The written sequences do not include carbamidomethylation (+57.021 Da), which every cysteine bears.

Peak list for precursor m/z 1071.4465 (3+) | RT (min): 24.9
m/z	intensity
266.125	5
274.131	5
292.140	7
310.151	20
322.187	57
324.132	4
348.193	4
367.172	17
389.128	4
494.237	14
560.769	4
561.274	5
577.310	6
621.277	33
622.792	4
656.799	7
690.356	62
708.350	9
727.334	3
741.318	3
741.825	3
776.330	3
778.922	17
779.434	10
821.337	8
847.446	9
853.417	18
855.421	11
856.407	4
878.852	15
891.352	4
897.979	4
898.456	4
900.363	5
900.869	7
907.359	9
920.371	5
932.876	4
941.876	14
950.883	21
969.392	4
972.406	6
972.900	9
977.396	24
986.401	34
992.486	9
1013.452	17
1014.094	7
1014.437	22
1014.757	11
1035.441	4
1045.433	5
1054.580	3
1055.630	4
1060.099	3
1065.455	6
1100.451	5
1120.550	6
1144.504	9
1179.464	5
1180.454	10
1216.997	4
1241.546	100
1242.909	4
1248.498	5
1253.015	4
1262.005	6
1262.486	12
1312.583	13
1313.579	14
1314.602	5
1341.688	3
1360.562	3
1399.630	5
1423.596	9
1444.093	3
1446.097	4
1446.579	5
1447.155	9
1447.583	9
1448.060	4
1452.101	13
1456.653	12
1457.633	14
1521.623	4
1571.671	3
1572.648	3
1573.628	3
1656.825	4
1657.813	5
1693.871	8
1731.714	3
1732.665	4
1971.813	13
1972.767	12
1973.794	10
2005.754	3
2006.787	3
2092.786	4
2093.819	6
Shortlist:
#1 ATHGPLMFHQSGGCCDGSAPMCYPVGDFR | 99%
Mods: only the fixed ones
Chemical formula: C135H198N40O42S5
Precursor error: -0.4 ppm
Intensity explained: 71%
Bonds covered: 21 of 28
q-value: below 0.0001
Protein's organism: Myxococcus xanthus
Precursor neutral mass: 3211.318 Da
Order taken from the database: A1-T2, P5-L6, G12-C14, P24-V25, G26-D27, F28-R29
Labelled peaks:
mz,ion
322.187,y2
494.237,y4
690.356,y6
853.417,y7
1013.452,y8
1144.504,y9
1241.546,y10
621.277,y10 2+
1312.583,y11
656.799,y11 2+
1399.630,y12
1456.653,y13
1571.671,y14
1731.714,y15
2005.754,y18
2092.786,y19
1179.464,y21 2+
1253.015,y22 2+
1423.596,y25 2+
1452.101,y26 2+
1014.094,y27 3+
310.151,b3
367.172,b4
577.310,b6
708.350,b7
855.421,b8
992.486,b9
1120.550,b10
560.769,b10 2+
741.318,b14 2+
821.337,b15 2+
878.852,b16 2+
907.359,b17 2+
950.883,b18 2+
1971.813,b19
986.401,b19 2+
1100.451,b21 2+
1180.454,b22 2+
1262.005,b23 2+
1446.097,b27 2+
292.140,b3-H2O
941.876,b18-H2O 2+
977.396,b19-H2O 2+
1065.455,precursor-H2O 3+
266.125,int. HQ
561.274,b10 2+ 13C
741.825,b14 2+ 13C
1014.437,y27 3+ 13C
1313.579,y11 13C

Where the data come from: Source species: Myxococcus xanthus DK 1622. Recorded for this sample: strain: DK1622 background; material: cells. Protease for the digest: trypsin. Instrument used: Orbitrap Exploris 480. Fragmentation used: HCD.